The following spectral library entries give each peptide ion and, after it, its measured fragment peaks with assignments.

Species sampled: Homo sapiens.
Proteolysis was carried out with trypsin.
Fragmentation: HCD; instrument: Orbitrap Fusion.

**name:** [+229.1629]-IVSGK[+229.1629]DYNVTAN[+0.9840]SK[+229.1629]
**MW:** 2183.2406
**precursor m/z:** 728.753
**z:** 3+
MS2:
	173.149 (6%)
	173.456 (19%)
	230.170 (72%) (intact tag)
	248.181 (10%)
	315.259 (16%) (a1+)
	343.254 (25%) (b1+)
	376.275 (19%) (y1+)
	430.286 (6%)
	442.322 (13%) (b2+)
	463.308 (100%) (y2+)
	463.752 (6%)
	529.834 (49%) (b6++)
	578.334 (32%) (y3+)
	611.365 (13%) (b7++)
	637.356 (5%)
	649.372 (18%) (y4+)
	654.391 (5%)
	654.892 (6%)
	668.388 (41%) (b8++)
	683.383 (27%)
	697.400 (8%)
	703.925 (17%)
	706.425 (7%)
	706.918 (9%)
	711.406 (11%)
	714.084 (6%)
	714.735 (8%)
	717.423 (6%)
	717.921 (27%) (b9++)
	722.751 (16%) (prec-H2O+++)
	723.082 (36%) (prec-NH3+++)
	746.439 (7%)
	750.420 (26%) (y5+)
	759.443 (7%) (b10-H2O++)
	765.414 (6%)
	768.446 (22%) (b10++)
	803.964 (14%) (b11++)
	812.970 (8%)
	821.463 (17%)
	828.454 (7%) (y11++)
	849.490 (11%) (y6+)
	860.976 (7%)
	861.478 (55%) (b12++)
	871.970 (21%) (y12++)
	878.968 (11%)
	894.456 (6%)
	914.981 (5%)
	921.504 (22%) (y13++)
	935.509 (10%)
	963.532 (8%) (y7+)
	978.050 (17%)
	979.033 (21%)
	1005.558 (11%)
	1006.049 (16%)
	1013.091 (5%)
	1013.569 (26%)
	1014.067 (54%)
	1014.559 (96%)
	1058.661 (5%) (b6+)
	1126.593 (16%) (y8+)
	1257.732 (7%)
	1564.824 (5%)
	1567.828 (7%)
	1876.001 (5%)
Est. probability: 0.99

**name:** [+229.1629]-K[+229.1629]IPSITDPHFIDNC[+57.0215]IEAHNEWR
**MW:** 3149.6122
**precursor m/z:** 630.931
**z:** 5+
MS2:
	110.071 (12%) (imm H)
	120.081 (3%) (imm F)
	133.043 (2%) (imm C(cam))
	166.061 (6%)
	173.455 (4%)
	175.119 (3%) (y1+)
	207.124 (5%) (internal PH-CO)
	226.119 (2%)
	230.170 (3%) (intact tag)
	233.165 (3%)
	235.119 (18%) (internal PH)
	294.218 (2%) (b1++)
	336.762 (3%)
	350.760 (5%) (b2++)
	361.198 (7%) (y2+)
	371.173 (4%) (y5++)
	376.276 (12%)
	379.206 (6%)
	382.188 (2%) (internal PHF)
	388.211 (4%)
	406.694 (2%) (y6++)
	423.730 (9%)
	442.802 (5%) (b4++)
	459.248 (7%)
	485.350 (3%)
	489.360 (12%)
	490.239 (2%) (y3+)
	494.768 (2%)
	499.345 (4%) (b5++)
	536.285 (5%)
	549.869 (3%) (b6++)
	571.390 (3%)
	571.805 (4%)
	587.429 (3%) (b1+)
	598.377 (4%) (b7-H2O++)
	602.445 (5%)
	604.285 (9%) (y4+)
	606.881 (8%)
	607.382 (100%) (b7++)
	614.278 (6%) (y14+++)
	646.630 (5%) (y15+++)
	655.909 (4%) (b8++)
	664.796 (2%) (y10++)
	700.512 (2%) (b2+)
	722.309 (4%) (y11++)
	731.488 (7%)
	741.343 (10%) (y5+)
	775.415 (4%)
	778.850 (5%) (y12++)
	802.525 (4%)
	812.381 (11%) (y6+)
	846.450 (5%)
	852.384 (9%) (y13++)
	884.374 (3%)
	903.573 (4%)
	917.488 (4%)
	941.424 (16%) (y7+)
	988.527 (3%)
	1054.511 (4%) (y8+)
	1055.631 (2%)
	1056.631 (2%)
	1057.636 (3%)
	1059.639 (3%)
	1443.608 (2%) (y11+)
Est. probability: 0.99

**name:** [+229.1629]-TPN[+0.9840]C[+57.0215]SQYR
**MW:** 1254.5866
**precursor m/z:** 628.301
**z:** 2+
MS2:
	101.071 (6%) (imm Q)
	110.071 (9%)
	136.075 (9%) (imm Y)
	158.092 (8%) (y1-NH3+)
	173.149 (7%)
	173.460 (24%)
	175.119 (33%) (y1+)
	176.159 (5%)
	226.119 (5%)
	230.170 (46%) (intact tag)
	248.181 (58%)
	287.191 (11%)
	301.207 (4%)
	303.223 (23%) (a1+)
	321.155 (11%) (y2-NH3+)
	331.217 (61%) (b1+)
	338.183 (4%) (y2+)
	350.179 (7%)
	402.255 (5%)
	473.292 (20%)
	478.273 (4%)
	521.246 (24%)
	543.297 (45%) (b3+)
	564.335 (4%)
	595.865 (4%)
	606.288 (24%)
	612.319 (5%)
	619.296 (20%) (prec-H2O++)
	622.344 (15%)
	622.677 (11%)
	623.012 (4%)
	698.405 (6%)
	703.330 (9%) (b4+)
	705.382 (7%)
	705.876 (10%)
	713.304 (66%) (y5+)
	719.408 (8%)
	772.348 (5%) (b5-H2O+)
	790.361 (12%) (b5+)
	799.452 (5%)
	809.428 (6%)
	817.936 (38%)
	828.331 (6%) (y6+)
	853.958 (4%)
	856.454 (4%)
	862.462 (8%)
	862.960 (19%)
	890.423 (9%) (a6+)
	908.361 (8%) (y7-NH3+)
	918.418 (25%) (b6+)
	925.383 (100%) (y7+)
	927.510 (9%)
	955.533 (10%)
	1026.431 (15%)
	1057.455 (5%)
	1081.469 (8%)
	1082.472 (10%)
	1083.452 (5%)
	1097.465 (18%)
	1098.467 (41%)
	1099.472 (44%)
	1101.476 (49%)
	1162.592 (4%)
	1218.757 (6%)
Est. probability: 0.99